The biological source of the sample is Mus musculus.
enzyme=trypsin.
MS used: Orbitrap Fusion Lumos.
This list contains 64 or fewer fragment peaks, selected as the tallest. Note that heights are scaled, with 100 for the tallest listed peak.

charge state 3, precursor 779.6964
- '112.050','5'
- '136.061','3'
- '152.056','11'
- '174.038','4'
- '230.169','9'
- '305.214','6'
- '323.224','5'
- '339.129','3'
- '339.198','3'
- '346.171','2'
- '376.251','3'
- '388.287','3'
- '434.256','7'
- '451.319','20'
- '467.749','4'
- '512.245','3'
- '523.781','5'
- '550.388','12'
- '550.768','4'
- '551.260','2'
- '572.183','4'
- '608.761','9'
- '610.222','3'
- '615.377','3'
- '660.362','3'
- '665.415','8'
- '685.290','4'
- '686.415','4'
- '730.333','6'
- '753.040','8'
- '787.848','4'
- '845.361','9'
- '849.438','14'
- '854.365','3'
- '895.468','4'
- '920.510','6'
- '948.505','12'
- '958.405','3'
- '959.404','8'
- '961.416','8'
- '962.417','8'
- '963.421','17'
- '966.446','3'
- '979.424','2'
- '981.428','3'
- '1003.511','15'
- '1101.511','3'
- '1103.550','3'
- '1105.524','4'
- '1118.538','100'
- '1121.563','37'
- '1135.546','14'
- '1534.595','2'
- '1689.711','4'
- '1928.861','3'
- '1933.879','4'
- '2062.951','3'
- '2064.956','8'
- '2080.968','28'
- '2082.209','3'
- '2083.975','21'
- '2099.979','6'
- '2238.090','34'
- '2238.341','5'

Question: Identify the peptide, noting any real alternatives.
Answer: (tmtpro)-ESRQES(ph)DPEDDDVK(tmtpro)
Match probability: 99%
Not ruled out: none found

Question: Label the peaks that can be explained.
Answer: 305.214 intact tag; 339.198 b3++; 434.256 b1; 451.319 y1; 467.749 b5++; 550.388 y2; 572.183 internal-PEDDD; 608.761 b7++; 660.362 b3-NH3; 665.415 y3; 730.333 b10-H3PO4++; 787.848 b11-H3PO4++; 845.361 b12-H3PO4++; 895.468 y5; 1003.511 b6-H3PO4; 1103.550 y7-H2O; 1118.538 b7-H3PO4; 1121.563 y7; 1689.711 b12-H3PO4